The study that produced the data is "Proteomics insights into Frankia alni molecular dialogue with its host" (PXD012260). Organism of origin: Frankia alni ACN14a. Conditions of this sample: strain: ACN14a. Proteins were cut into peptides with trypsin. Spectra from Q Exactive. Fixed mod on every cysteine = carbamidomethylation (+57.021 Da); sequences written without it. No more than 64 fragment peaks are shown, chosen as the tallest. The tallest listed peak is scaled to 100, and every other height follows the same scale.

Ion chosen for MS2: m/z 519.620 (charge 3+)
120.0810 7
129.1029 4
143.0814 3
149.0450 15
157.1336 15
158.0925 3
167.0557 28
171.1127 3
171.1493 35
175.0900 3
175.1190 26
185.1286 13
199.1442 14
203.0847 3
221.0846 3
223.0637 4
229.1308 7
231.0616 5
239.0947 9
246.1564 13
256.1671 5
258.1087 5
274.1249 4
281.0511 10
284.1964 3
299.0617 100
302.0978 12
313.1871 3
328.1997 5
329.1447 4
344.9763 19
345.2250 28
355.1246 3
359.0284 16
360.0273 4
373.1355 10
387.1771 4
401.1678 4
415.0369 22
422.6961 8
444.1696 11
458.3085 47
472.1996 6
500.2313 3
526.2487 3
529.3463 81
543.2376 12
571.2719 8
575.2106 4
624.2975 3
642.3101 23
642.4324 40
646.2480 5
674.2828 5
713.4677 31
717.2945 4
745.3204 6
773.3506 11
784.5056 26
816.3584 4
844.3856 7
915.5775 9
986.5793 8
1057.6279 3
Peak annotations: 175.1190 -> y1 +R, 246.1564 -> y2 +A, 345.2250 -> y3 +V, 458.3085 -> y4 +L, 529.3463 -> y5 +A, 642.4324 -> y6 +L, 713.4677 -> y7 +A, 784.5056 -> y8 +A, 986.5793 -> y10 +AM, 1057.6279 -> y11 +A, 199.1442 -> b2 +VV, 500.2313 -> b5 +DDA, 571.2719 -> b6 +A, 642.3101 -> b7 +A, 773.3506 -> b8 +M, 844.3856 -> b9 +A, 158.0925 -> y1-NH3, 229.1308 -> y2-NH3, 328.1997 -> y3-NH3, 624.2975 -> b7-H2O, 171.1493 -> a2, 143.0814 -> int AA, 157.1336 -> int AL-CO, 171.1127 -> int VA, 175.0900 -> int AM-CO, 185.1286 -> int AL, 203.0847 -> int AM, 231.0616 -> int DD, 256.1671 -> int AAL, 258.1087 -> int DAA, 274.1249 -> int AAM, 284.1964 -> int ALV, 302.0978 -> int DDA, 329.1447 -> int DAAA, 373.1355 -> int DDAA, 401.1678 -> int VDDA
Best candidate: VVDDAAAMAALALVAR, probability 99%
Modified residues: none; Elemental formula: C67H117N19O21S; Cleavages seen: 12 of 15; Protein: Tryptophan synthase beta chain (trpB, Q0RFY0); Position in protein: 359-374; Species: Frankia alni; Neutral mass: 1555.838 Da